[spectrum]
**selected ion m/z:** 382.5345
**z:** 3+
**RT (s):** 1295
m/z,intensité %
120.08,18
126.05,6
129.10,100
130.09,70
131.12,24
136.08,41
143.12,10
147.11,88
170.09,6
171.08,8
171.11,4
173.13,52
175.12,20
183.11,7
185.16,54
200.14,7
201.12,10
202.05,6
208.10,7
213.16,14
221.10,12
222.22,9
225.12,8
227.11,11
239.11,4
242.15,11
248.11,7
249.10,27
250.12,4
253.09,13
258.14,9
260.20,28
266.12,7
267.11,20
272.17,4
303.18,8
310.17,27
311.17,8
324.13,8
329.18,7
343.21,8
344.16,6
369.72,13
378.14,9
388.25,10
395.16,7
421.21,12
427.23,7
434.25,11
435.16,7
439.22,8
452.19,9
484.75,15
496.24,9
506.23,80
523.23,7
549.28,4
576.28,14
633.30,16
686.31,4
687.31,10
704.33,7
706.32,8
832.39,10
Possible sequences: {"LQSLQHEYK": 0.99}
Modified residues: none
Formula: C51H80N14O16
Monoisotopic mass: 1144.5877 Da
Bond coverage: 7 of 8
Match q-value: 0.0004
Taxon: Mus musculus
Order taken from the database: L1-Q2
Explained peaks: 147.11: y1 +K, 310.17: y2 +Y, 439.22: y3 +E, 576.28: y4 +H, 704.33: y5 +Q, 242.15: b2 +LQ, 329.18: b3 +S, 129.10: y1-H2O, 130.09: y1-NH3, 421.21: y3-H2O, 687.31: y5-NH3, 344.16: y5-NH3^2+, 225.12: b2-NH3, 311.17: b3-H2O, 395.16: int QHE, 136.08: Imm-Y

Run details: Species sampled: Mus musculus. Conditions of this sample: material: male germ cells; fraction: fraction 2. Digestion: trypsin. Precursors were fragmented using HCD; instrument: Q Exactive HF.